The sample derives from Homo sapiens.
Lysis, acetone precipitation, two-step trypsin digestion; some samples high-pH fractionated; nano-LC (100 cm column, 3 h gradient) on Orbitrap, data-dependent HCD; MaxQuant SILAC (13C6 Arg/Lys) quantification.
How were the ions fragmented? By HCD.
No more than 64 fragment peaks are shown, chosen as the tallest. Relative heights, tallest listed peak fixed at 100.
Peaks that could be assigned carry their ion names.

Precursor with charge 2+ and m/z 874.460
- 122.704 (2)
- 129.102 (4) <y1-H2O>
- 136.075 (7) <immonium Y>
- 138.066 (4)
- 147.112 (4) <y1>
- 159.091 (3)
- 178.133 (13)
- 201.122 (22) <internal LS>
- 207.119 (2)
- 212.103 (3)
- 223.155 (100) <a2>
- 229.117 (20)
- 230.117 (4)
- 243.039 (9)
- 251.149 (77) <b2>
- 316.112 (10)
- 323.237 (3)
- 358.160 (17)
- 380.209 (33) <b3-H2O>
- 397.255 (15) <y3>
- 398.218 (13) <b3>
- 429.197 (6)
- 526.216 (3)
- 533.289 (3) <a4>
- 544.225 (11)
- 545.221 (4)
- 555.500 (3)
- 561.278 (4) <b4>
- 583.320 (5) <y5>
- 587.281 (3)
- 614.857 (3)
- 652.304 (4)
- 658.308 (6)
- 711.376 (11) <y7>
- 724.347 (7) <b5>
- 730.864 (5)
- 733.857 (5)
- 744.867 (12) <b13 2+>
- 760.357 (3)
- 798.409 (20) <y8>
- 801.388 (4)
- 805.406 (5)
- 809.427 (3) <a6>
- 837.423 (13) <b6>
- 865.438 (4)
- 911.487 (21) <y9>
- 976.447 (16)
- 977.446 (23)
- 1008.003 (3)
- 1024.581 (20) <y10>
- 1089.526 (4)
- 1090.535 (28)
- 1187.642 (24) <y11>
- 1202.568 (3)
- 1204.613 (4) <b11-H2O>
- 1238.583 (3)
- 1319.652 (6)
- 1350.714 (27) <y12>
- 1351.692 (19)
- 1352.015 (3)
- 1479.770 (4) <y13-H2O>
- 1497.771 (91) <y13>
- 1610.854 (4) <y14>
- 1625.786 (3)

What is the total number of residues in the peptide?
15 amino acid residues.

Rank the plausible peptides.
HIFYYLLSGAGEHLK
Certainty: almost certain, 99%